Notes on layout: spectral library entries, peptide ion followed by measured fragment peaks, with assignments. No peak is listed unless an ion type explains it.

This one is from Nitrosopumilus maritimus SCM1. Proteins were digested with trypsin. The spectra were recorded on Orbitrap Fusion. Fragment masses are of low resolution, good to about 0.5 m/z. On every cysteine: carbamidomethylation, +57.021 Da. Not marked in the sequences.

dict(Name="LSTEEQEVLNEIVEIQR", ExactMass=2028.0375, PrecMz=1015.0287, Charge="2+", mz_values=[1113.68, 1000.59, 1212.76, 545.34, 644.40, 1341.80, 1114.69, 1001.67, 1213.72, 886.55, 303.13, 757.47, 1469.85, 916.46, 416.28, 817.35, 284.23, 1470.87, 1342.72, 1598.92, 898.41, 887.47, 1599.85, 542.26, 1323.80, 413.19, 532.32, 758.47, 688.31, 799.34, 670.38], intensity_values=[100, 66, 57, 41, 39, 39, 28, 25, 23, 23, 23, 22, 21, 20, 19, 18, 16, 15, 14, 13, 12, 12, 11, 10, 9, 9, 9, 8, 7, 7, 7], ann=["y9", "y8", "y10", "y4", "y5", "y11", "y9 13C", "y8 13C", "y10 13C", "y7", "y2", "y6", "y12", "b8", "y3", "b7", "b3-H2O", "y12 13C", "y11 13C", "y13", "b8-H2O", "y7 13C", "y13 13C", "b5-H2O", "y11-H2O", "b4-H2O", "a5", "y6 13C", "b6", "b7-H2O", "b6-H2O"])
Probability correct: 99%

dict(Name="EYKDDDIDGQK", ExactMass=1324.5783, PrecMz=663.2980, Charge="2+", mz_values=[654.33, 129.08, 905.38, 332.19, 517.28, 265.13, 906.39, 1033.52, 598.83, 147.09, 790.40, 976.44, 447.25, 1034.54, 560.32, 748.33, 888.39, 675.33, 791.37, 861.36, 887.45, 633.29, 994.46, 258.19, 995.40, 135.99, 1051.48, 1161.43, 561.47, 508.24], intensity_values=[100, 60, 44, 30, 24, 22, 21, 20, 19, 14, 11, 10, 10, 9, 9, 8, 7, 7, 6, 6, 5, 5, 4, 4, 3, 3, 3, 3, 3, 3], ann=["prec-H2O++", "y1-H2O", "y8", "y3", "y9++", "a2", "y8 13C", "y9", "y10++", "y1", "y7", "b8-H2O", "y4", "y9 13C", "y5", "b6-H2O", "y8-NH3", "y6", "y7 13C", "b7-H2O", "y8-H2O", "b5-H2O", "b8", "y2-NH3", "b8 13C", "Y immonium", "b9", "b10-H2O", "y5 13C", "a4"])
Probability correct: 99%

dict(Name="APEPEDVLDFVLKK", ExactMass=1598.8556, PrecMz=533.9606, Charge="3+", mz_values=[651.90, 749.46, 129.15, 147.17, 634.51, 510.37, 750.47, 639.36, 862.58, 169.15, 141.10, 738.35, 487.44, 388.41, 528.26, 635.42, 640.37, 298.23], intensity_values=[100, 71, 71, 49, 47, 46, 45, 40, 38, 35, 34, 28, 27, 26, 22, 21, 20, 19], ann=["y11++", "y6", "y1-H2O", "y1", "y5", "y13+++", "y6 13C", "b6", "y7", "b2", "a2", "b7", "y4", "y3", "prec-H2O+++", "y5 13C", "b6 13C", "b3"])
Probability correct: 99%

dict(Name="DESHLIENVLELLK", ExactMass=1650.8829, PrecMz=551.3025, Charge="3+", mz_values=[615.44, 582.26, 502.37, 938.49, 695.34, 616.42, 939.47, 824.37, 469.20, 147.06, 260.18, 714.52, 696.39, 828.55, 554.25, 484.30, 130.09, 825.45, 583.21, 441.28, 373.26, 217.10, 245.06, 1037.51, 545.34, 715.51, 503.29, 829.50], intensity_values=[100, 43, 41, 37, 30, 28, 23, 23, 18, 18, 18, 17, 15, 14, 14, 13, 13, 12, 11, 11, 10, 9, 9, 9, 7, 6, 5, 5], ann=["y5", "b5", "y4", "b8", "b6", "y5 13C", "b8 13C", "b7", "b4", "y1", "y2", "y6", "b6 13C", "y7", "a5", "y4-H2O", "y1-NH3", "b7 13C", "b5 13C", "y11+++ or a4", "y3", "a2", "b2", "b9", "prec-H2O+++", "y6 13C", "y4 13C", "y7 13C"])
Probability correct: 99%